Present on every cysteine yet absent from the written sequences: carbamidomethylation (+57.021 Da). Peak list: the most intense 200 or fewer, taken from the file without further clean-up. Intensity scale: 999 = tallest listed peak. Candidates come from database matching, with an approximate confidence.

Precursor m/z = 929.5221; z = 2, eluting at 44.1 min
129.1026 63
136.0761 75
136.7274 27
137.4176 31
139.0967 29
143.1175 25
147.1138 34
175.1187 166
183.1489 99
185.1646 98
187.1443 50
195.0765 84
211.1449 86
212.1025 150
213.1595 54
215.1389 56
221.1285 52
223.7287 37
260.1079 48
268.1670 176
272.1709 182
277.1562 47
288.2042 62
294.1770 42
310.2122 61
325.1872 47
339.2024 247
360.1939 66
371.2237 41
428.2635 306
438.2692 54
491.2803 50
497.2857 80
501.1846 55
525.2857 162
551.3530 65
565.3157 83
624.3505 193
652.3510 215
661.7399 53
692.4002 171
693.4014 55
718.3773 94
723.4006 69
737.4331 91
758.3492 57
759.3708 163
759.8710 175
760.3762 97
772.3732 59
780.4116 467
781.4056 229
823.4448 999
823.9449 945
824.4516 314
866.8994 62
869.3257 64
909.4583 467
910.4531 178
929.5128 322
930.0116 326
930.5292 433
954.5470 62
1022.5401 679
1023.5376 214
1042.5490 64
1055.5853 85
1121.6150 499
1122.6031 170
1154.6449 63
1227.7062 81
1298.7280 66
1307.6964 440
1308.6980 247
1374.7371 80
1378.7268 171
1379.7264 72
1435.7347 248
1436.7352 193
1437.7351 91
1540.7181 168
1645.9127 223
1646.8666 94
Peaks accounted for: 823.4448 y16²⁺ | 823.9449 y16²⁺ iso1 | 1022.5401 y10 | 1121.6150 y11 | 780.4116 y8 | 909.4583 y9 | 1307.6964 y12 | 824.4516 y16²⁺ iso2 | 428.2635 y4 | 1435.7347 y14 | 339.2024 internal PLGA | 1308.6980 y12 iso1 | 1645.9127 y16 | 652.3510 y6 | 1023.5376 y10 iso1 | 624.3505 internal PLGAWV | 1436.7352 y14 iso1 | 268.1670 internal PLG | 1378.7268 y13 | 175.1187 y1 | 525.2857 internal PLGAW | 183.1489 internal LP-CO | 185.1646 a2 | 718.3773 y14²⁺ | 1437.7351 y14 iso2 | 737.4331 b7 | 211.1449 internal LP | 565.3157 y5 | 1379.7264 y13 iso1 | 723.4006 y7 | 551.3530 b6 | 310.2122 b3 | 213.1595 b2
Plausible peptides:
  VLPLGAWVLEGASHPGVR | 99%
Mods: none
Elemental formula: C86H136N24O22
Protein match: Tesmin (TESMIN, Q9Y4I5)
Location: 137-154
Protein's organism: Homo sapiens
Precursor neutral mass: 1857.030 Da
Residues whose order the peaks leave open: V1-L2, P15-V17

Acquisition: In terms of species, the sample is from Homo sapiens. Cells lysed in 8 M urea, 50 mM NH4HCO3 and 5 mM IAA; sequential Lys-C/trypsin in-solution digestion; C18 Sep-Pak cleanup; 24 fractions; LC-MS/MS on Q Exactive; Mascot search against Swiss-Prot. Sample conditions: run type: fraction series; strain: Hep3B; material: cells; health: hepatocellular carcinoma; method: Q Exactive, data-dependent LC-MS/MS; fraction: fraction 20. Acquired with HCD fragmentation.